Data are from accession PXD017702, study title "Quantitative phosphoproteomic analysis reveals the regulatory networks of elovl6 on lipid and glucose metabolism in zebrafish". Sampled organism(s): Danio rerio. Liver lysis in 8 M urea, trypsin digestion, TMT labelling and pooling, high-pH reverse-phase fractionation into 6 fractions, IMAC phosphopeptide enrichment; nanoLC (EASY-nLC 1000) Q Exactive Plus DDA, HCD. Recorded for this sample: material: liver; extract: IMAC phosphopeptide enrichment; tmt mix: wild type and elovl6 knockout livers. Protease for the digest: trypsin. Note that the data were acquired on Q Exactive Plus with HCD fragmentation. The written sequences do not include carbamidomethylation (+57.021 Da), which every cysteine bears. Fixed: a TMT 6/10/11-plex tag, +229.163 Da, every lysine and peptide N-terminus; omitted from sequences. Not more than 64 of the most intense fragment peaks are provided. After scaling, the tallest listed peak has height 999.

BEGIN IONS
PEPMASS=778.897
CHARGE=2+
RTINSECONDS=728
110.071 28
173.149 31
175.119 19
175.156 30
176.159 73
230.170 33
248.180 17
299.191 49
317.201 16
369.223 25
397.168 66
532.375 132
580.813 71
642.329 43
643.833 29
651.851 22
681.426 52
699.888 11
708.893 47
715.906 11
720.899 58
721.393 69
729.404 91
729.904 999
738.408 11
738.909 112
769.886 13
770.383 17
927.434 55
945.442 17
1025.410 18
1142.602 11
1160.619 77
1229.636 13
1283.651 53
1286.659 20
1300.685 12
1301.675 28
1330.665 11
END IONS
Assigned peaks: 175.119 is y_1, 230.170 is whole tag, 397.168 is b_1, 532.375 is y_2, 580.813 is y_9^2, 729.904 is p-H3PO4^2, 769.886 is p-H2O^2, 770.383 is p-NH3^2, 927.434 is b_8-H3PO4, 1025.410 is b_8, 1142.602 is y_9-H2O, 1160.619 is y_9
Leading candidate: S(ph)PGGSQSDKR
Estimated confidence: 90%
PTMs: phosphorylation on S1
Formula: C55[13C]8H108N17[15N]2O24P
Calculated mass: 1555.7761 Da
Bond coverage: 3 of 9
Taxon: Danio rerio
Precursor neutral mass: 1555.779 Da